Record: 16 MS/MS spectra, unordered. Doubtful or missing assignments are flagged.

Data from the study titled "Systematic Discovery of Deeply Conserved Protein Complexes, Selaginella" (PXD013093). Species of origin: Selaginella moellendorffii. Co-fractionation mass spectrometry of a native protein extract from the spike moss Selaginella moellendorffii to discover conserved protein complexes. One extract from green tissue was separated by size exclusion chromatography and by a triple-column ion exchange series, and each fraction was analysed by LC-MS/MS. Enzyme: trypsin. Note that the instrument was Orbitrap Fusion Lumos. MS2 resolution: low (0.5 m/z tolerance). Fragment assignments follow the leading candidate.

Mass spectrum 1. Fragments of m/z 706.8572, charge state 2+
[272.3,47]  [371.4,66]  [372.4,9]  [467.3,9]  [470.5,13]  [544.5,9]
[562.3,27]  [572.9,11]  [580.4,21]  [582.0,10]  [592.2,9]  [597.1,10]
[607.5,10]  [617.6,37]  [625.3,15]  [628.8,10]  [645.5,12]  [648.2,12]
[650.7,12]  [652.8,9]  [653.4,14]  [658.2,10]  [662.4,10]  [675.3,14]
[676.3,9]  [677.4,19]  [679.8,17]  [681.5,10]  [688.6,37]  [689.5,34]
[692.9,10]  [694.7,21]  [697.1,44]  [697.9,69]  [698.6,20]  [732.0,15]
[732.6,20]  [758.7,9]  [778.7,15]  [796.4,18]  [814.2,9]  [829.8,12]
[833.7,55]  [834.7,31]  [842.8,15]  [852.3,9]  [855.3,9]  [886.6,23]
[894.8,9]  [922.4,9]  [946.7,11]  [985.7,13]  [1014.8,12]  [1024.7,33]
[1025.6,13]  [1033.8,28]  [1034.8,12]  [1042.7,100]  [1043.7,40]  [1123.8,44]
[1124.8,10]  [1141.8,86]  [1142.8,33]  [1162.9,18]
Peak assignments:
* 272.3 = y2
* 371.4 = y3
* 372.4 = y3 13C
* 467.3 = b4
* 470.5 = y4
* 580.4 = b5
* 582.0 = y10++
* 617.6 = y5
* 681.5 = b6
* 697.9 = precursor-H2O++
* 732.6 = y6
* 796.4 = b7
* 833.7 = y7
* 834.7 = y7 13C
* 946.7 = y8
* 1024.7 = b9-H2O
* 1025.6 = b9-H2O 13C
* 1033.8 = y9
* 1034.8 = y9 13C
* 1042.7 = b9
* 1043.7 = b9 13C
* 1123.8 = b10-H2O
* 1124.8 = b10-H2O 13C
* 1141.8 = b10
* 1142.8 = b10 13C
* 1162.9 = y10
Interpretation: SYESLTDFVVPR
Estimated probability: 0.99

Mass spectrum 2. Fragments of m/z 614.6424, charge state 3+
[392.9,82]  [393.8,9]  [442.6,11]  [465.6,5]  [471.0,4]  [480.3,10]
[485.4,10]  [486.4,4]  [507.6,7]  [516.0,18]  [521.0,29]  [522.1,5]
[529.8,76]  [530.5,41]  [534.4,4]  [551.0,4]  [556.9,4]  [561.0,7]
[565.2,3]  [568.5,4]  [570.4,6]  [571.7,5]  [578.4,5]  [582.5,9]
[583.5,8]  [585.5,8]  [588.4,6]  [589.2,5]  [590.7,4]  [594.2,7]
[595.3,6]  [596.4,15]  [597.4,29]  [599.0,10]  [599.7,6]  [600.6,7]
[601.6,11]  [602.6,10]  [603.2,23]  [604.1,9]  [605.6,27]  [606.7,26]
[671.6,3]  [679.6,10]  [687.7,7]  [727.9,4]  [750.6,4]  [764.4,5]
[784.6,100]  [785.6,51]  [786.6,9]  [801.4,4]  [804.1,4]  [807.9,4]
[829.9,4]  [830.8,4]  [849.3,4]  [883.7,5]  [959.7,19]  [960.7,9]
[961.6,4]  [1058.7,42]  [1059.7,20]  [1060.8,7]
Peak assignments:
* 392.9 = y7++
* 442.6 = y8++
* 485.4 = y4
* 486.4 = y4 13C
* 521.0 = b10-H2O++
* 529.8 = b10++
* 578.4 = b11++
* 582.5 = y5-H2O
* 596.4 = b6-H2O
* 597.4 = b6-NH3
* 600.6 = y5
* 679.6 = b13++
* 784.6 = y7
* 785.6 = y7 13C
* 883.7 = y8
* 959.7 = b9
* 960.7 = b9 13C
* 1058.7 = b10
* 1059.7 = b10 13C
Interpretation: SPSDKVDTEVPSDPQLK
Estimated probability: 0.99

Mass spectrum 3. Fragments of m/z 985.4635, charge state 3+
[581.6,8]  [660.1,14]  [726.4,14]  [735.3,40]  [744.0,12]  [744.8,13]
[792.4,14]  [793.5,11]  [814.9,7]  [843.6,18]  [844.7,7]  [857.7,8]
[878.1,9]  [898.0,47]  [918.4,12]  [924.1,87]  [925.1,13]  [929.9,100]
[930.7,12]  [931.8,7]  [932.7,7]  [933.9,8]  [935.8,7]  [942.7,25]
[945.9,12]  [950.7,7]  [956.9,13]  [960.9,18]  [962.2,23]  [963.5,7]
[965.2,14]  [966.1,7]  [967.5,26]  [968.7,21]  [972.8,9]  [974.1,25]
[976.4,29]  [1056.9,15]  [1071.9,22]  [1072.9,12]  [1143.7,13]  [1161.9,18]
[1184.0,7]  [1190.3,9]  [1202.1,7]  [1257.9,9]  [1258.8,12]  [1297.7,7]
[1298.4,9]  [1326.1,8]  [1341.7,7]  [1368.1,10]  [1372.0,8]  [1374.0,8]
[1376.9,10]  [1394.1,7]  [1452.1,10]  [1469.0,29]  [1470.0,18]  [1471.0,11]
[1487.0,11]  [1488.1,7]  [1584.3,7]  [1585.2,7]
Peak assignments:
* 581.6 = b12++
* 735.3 = y14++
* 744.0 = b15++
* 843.6 = y8
* 844.7 = y8 13C
* 878.1 = b18++ or y26-H2O+++
* 929.9 = y27+++
* 933.9 = b19-H2O++
* 942.7 = b19++ or b9-H2O
* 956.9 = y9
* 960.9 = b9
* 962.2 = y28+++
* 1056.9 = b21++ or b11-H2O
* 1071.9 = y10 or y21++
* 1161.9 = b12
* 1184.0 = y11-NH3
* 1257.9 = y12
* 1258.8 = b13
* 1372.0 = y13
* 1394.1 = y27++
* 1469.0 = y14
* 1470.0 = y14 13C
* 1487.0 = b15
* 1488.1 = b15 13C
Interpretation: APHTAVHVFGGSPNNPNGEDLGNFYSAGK
Estimated probability: 0.90

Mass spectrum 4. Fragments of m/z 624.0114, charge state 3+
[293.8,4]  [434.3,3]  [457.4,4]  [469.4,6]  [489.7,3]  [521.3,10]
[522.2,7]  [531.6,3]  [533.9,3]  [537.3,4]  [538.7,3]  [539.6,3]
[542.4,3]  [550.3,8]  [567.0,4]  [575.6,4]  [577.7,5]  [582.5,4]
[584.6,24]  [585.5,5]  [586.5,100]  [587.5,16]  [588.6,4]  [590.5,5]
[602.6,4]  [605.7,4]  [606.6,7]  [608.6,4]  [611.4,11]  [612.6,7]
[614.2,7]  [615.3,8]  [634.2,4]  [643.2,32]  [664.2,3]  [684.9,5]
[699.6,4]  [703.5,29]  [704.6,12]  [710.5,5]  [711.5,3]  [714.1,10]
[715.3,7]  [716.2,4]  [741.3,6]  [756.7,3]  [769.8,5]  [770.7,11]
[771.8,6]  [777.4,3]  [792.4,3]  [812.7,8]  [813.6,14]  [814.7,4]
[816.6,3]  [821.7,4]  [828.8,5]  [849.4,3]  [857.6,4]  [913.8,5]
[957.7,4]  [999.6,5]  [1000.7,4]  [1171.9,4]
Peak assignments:
* 457.4 = b8++
* 584.6 = y10++
* 586.5 = b10++ or y5
* 643.2 = b11++
* 703.5 = b6
* 704.6 = b6 13C
* 857.6 = y15++
Interpretation: RNFTAIPIEELPSNIR
Estimated probability: 0.99

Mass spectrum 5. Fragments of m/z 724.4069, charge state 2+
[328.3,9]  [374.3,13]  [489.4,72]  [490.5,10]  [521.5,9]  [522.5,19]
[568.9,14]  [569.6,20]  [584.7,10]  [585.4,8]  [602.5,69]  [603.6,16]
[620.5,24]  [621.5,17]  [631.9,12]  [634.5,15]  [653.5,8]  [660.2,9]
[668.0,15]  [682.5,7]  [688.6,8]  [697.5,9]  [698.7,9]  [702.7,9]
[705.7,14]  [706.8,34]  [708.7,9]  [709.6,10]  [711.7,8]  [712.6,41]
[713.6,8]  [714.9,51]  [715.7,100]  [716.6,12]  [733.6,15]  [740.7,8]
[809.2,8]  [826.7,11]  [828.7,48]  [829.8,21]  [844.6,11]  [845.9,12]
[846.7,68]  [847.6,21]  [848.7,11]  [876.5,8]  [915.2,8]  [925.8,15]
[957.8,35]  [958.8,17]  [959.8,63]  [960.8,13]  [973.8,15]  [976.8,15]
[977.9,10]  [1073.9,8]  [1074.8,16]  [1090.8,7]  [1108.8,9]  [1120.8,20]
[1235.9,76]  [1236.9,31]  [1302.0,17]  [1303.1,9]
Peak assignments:
* 328.3 = b3
* 374.3 = y3
* 489.4 = y4
* 490.5 = y4 13C
* 585.4 = y5-NH3
* 602.5 = y5
* 603.6 = y5 13C
* 620.5 = b5
* 668.0 = y11++
* 733.6 = b6
* 828.7 = y7
* 829.8 = y7 13C
* 846.7 = b7
* 847.6 = b7 13C
* 957.8 = y8
* 958.8 = y8 13C
* 959.8 = b8
* 960.8 = b8 13C
* 1074.8 = b9
* 1120.8 = y9
* 1235.9 = y10
* 1236.9 = y10 13C
* 1302.0 = b11
* 1303.1 = b11 13C
Interpretation: IVDYEILLDNIK
Estimated probability: 0.99

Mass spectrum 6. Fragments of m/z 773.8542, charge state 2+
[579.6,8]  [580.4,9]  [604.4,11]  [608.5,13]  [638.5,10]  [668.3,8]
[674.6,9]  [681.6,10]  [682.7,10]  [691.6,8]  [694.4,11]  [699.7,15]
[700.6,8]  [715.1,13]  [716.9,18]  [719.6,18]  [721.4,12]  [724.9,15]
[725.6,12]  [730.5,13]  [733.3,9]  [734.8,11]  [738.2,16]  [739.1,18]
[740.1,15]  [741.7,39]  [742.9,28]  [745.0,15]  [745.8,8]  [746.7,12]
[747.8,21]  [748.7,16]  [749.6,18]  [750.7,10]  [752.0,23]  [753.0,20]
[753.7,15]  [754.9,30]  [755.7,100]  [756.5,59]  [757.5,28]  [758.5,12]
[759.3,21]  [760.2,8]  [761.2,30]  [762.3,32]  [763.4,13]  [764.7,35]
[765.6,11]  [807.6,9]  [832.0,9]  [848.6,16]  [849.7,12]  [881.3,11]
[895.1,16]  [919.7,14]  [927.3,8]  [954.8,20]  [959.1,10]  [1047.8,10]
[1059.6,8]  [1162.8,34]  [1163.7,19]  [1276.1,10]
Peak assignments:
* 604.4 = y5
* 638.5 = y11++
* 733.3 = y6
* 764.7 = precursor-H2O++
* 1162.8 = y10
* 1163.7 = y10 13C
Interpretation: EAAIDQADENDLSR
Estimated probability: 0.90

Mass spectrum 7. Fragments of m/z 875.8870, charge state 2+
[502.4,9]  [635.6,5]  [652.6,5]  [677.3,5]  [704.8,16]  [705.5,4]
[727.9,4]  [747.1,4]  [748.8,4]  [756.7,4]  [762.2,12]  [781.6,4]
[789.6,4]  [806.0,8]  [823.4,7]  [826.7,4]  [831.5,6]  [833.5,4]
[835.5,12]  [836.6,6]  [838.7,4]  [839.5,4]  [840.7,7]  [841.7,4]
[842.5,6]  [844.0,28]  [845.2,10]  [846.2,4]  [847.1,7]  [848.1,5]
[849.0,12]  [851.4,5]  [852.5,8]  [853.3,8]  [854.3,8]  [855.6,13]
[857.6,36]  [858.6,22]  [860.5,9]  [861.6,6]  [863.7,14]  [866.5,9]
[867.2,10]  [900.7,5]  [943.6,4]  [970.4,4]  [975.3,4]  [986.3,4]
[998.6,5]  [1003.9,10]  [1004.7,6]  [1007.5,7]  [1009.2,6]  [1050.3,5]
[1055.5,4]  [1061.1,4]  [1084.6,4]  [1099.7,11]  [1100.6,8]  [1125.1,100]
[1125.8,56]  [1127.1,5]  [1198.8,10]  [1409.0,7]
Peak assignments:
* 635.6 = b6-NH3
* 652.6 = b6
* 704.8 = y12++
* 762.2 = y13++
* 781.6 = b7
* 823.4 = y7
* 826.7 = y14++
* 867.2 = precursor-H2O++
* 970.4 = y8
* 1099.7 = y9
* 1198.8 = y10 or b11-NH3
Interpretation: VENPIVEM(ox)DGDEMTR
Estimated probability: 0.70
Lower-ranked matches: VENPIVEMDGDEM(ox)TR (confidence 0.15)

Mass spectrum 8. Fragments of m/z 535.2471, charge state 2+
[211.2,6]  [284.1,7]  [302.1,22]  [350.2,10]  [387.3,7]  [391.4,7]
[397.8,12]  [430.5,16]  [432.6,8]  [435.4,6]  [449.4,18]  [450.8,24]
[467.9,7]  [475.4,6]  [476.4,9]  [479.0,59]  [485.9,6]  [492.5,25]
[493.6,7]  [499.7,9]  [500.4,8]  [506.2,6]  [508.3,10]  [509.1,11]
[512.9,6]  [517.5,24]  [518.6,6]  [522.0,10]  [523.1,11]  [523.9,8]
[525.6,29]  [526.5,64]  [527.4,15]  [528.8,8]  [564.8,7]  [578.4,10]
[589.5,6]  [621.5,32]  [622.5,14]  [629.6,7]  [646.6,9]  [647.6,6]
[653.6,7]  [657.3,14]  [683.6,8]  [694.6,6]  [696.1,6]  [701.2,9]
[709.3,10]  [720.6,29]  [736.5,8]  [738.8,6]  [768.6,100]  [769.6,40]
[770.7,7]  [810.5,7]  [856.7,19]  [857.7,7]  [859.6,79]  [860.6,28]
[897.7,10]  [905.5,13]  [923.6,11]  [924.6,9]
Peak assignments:
* 302.1 = b3
* 391.4 = y3
* 449.4 = b4
* 475.4 = y4-NH3
* 492.5 = y4
* 493.6 = y4 13C
* 526.5 = precursor-H2O++
* 578.4 = b5
* 621.5 = y5
* 622.5 = y5 13C
* 768.6 = y6
* 769.6 = y6 13C
* 810.5 = b7
* 897.7 = y7
* 905.5 = b8-H2O
* 923.6 = b8
Interpretation: DGEFETMLK
Estimated probability: 0.99

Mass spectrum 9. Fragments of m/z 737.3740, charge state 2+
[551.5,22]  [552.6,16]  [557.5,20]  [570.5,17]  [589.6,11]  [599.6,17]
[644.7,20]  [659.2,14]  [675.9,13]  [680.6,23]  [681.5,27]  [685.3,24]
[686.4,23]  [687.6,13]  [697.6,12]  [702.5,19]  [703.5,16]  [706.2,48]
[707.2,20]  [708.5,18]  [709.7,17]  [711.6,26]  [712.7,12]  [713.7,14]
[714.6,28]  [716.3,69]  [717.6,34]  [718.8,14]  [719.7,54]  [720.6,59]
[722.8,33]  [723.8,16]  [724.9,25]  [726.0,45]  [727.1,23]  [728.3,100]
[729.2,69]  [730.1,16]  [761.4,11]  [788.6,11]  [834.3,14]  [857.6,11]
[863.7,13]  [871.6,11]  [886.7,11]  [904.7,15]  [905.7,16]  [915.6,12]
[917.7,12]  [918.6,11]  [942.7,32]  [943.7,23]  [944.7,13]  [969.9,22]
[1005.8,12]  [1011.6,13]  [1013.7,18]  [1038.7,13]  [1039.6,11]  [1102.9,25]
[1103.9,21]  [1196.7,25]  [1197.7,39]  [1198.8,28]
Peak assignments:
* 557.5 = y5
* 589.6 = b6
* 717.6 = b8
* 718.8 = b8 13C
* 728.3 = precursor-H2O++
* 788.6 = b9
* 917.7 = b10
* 942.7 = y10
* 943.7 = y10 13C
* 1013.7 = y11
Interpretation: LLM(ox)SAGGAAEGPDLR
Estimated probability: 0.95

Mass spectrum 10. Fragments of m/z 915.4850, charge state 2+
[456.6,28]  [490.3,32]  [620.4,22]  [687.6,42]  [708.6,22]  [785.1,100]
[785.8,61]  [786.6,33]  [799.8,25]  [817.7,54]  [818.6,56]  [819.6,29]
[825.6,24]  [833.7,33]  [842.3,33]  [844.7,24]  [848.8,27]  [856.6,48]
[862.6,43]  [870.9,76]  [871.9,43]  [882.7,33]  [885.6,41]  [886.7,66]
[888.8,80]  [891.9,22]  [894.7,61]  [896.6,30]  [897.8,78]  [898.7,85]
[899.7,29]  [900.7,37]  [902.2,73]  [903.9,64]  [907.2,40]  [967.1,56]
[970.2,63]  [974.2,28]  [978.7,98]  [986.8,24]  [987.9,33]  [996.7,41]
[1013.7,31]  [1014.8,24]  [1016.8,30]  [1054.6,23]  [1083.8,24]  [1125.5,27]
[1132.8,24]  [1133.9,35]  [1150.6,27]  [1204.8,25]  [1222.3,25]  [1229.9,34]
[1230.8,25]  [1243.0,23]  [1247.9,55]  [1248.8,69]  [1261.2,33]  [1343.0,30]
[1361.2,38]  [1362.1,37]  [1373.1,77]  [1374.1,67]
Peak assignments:
* 817.7 = y7
* 1013.7 = b9
* 1014.8 = b9 13C
* 1132.8 = y10
* 1247.9 = y11
Interpretation: ENILLDDSISQLSNLR
Estimated probability: 0.90

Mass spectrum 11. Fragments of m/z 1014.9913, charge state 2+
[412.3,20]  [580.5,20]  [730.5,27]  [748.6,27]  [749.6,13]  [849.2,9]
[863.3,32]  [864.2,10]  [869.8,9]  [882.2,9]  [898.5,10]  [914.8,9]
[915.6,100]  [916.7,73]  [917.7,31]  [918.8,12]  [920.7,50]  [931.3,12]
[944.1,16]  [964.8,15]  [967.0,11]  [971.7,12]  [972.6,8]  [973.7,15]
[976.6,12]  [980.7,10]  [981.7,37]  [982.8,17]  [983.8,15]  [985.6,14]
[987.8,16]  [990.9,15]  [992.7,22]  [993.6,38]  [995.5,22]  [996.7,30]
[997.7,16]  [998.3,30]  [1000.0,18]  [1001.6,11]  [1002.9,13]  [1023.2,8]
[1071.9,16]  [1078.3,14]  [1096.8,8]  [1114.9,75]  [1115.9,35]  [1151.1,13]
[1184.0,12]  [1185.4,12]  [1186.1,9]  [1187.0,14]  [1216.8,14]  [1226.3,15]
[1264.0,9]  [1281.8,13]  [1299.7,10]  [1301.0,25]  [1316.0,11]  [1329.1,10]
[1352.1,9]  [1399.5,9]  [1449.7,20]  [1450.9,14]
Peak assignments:
* 412.3 = y4
* 580.5 = y6
* 730.5 = b6
* 748.6 = y8
* 749.6 = y8 13C
* 863.3 = y18++
* 898.5 = b8-NH3
* 915.6 = b8
* 916.7 = y10
* 917.7 = y10 13C
* 920.7 = y19++
* 995.5 = b9-NH3
* 1096.8 = y12-H2O or b10-NH3
* 1114.9 = y12
* 1115.9 = y12 13C
* 1281.8 = b12
* 1299.7 = y14
* 1449.7 = b14
* 1450.9 = b14 13C
Interpretation: (ac)-M(ox)DPAQENAPTPAPAPAPAPK
Estimated probability: 0.90

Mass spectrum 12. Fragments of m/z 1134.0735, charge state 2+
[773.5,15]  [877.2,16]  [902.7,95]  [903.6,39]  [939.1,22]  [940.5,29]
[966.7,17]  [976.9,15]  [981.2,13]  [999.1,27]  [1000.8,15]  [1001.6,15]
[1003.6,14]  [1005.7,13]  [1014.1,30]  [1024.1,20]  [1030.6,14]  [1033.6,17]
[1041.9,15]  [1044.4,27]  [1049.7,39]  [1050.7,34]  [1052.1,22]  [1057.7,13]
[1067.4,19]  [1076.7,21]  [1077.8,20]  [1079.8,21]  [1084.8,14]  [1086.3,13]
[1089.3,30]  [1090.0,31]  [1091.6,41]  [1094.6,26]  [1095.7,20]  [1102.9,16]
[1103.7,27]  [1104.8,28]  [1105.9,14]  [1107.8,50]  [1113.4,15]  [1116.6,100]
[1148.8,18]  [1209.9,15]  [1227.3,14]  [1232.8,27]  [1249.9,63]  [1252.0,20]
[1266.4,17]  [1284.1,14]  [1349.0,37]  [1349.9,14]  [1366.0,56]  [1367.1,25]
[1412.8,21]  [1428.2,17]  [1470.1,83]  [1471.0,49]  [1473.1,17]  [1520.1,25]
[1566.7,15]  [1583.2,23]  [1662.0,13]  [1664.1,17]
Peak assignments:
* 902.7 = y9
* 903.6 = y9 13C
* 1000.8 = b10-H2O
* 1049.7 = y10
* 1102.9 = b11-NH3
* 1148.8 = y11
* 1232.8 = y12-NH3
* 1249.9 = y12
* 1366.0 = b13
* 1367.1 = b13 13C
* 1412.8 = y13
* 1470.1 = y14
* 1471.0 = y14 13C
Interpretation: SAVLNSIIGYTVM(ox)PTGENGATR
Estimated probability: 0.90

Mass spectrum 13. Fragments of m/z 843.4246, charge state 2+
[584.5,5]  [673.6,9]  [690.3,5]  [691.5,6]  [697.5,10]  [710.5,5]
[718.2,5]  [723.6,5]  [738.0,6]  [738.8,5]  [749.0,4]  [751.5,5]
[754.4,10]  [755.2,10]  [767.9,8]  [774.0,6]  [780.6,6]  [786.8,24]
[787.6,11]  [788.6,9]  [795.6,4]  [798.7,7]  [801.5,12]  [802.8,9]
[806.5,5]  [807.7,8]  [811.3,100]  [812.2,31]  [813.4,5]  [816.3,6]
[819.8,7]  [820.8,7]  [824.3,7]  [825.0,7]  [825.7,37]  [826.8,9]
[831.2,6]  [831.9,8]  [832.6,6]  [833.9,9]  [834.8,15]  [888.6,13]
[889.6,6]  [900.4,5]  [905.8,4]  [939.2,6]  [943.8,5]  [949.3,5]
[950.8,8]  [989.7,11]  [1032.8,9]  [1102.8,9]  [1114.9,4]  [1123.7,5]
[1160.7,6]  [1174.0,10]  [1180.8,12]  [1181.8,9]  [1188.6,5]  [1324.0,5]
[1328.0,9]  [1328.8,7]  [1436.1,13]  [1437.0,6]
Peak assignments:
* 584.5 = b5
* 697.5 = b6
* 780.6 = b7-H2O
* 798.7 = b7
* 801.5 = y9
* 834.8 = precursor-H2O++
* 888.6 = y10
* 889.6 = y10 13C
* 989.7 = y11
* 1102.8 = y12
Interpretation: HIDFALTSPFGGGGPGR
Estimated probability: 0.90

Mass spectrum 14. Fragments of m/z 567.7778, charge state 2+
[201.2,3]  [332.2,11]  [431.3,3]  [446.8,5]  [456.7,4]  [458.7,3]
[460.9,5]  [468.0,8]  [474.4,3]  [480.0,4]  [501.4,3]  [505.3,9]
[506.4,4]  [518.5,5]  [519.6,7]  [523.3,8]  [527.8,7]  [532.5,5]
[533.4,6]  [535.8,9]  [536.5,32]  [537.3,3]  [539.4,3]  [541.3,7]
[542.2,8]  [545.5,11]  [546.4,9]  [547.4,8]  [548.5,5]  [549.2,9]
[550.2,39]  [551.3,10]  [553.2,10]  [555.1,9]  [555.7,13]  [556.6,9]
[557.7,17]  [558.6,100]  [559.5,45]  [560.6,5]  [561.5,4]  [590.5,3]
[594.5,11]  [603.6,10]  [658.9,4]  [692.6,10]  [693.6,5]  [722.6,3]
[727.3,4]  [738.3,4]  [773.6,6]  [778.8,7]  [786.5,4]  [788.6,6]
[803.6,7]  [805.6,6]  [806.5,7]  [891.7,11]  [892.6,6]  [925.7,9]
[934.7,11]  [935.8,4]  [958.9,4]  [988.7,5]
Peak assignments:
* 201.2 = b2
* 332.2 = y3
* 431.3 = y4
* 545.5 = y5
* 558.6 = precursor-H2O++
* 590.5 = b5
* 692.6 = y6
* 693.6 = y6 13C
* 786.5 = b7-NH3
* 788.6 = y7-NH3
* 803.6 = b7
* 805.6 = y7
* 934.7 = y8
* 935.8 = y8 13C
* 988.7 = b9
Interpretation: AEELM(ox)NVGQK
Estimated probability: 0.85

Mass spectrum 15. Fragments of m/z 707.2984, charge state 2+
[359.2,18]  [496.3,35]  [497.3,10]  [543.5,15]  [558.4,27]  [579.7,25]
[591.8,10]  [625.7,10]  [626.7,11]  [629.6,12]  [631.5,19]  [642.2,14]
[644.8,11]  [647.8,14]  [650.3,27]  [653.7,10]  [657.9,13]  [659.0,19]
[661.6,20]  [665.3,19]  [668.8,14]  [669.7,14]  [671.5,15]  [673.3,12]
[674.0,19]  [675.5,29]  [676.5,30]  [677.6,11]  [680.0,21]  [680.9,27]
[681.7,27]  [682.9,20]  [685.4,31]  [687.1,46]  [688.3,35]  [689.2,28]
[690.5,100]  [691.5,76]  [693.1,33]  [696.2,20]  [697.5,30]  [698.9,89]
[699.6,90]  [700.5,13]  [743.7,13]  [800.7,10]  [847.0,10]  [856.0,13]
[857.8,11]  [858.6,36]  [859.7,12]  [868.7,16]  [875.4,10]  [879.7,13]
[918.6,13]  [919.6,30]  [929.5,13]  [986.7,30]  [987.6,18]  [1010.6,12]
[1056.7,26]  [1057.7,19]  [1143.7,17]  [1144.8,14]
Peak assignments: no ion series assigned
Interpretation: no reliable match

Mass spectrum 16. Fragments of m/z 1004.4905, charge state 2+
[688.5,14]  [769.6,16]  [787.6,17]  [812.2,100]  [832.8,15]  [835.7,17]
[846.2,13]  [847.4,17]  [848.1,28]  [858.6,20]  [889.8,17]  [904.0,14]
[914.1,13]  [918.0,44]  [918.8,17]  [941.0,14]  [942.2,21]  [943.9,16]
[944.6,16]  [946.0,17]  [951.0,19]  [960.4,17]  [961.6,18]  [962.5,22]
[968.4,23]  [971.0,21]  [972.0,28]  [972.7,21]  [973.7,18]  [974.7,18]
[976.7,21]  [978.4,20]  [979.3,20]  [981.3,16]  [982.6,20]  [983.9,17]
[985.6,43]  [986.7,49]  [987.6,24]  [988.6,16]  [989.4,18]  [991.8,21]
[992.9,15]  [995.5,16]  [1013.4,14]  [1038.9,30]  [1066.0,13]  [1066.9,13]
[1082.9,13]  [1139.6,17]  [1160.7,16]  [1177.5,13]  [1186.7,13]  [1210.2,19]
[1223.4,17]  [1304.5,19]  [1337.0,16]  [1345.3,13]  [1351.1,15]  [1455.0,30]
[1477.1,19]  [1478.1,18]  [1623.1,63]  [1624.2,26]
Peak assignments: no ion series assigned
Interpretation: unassigned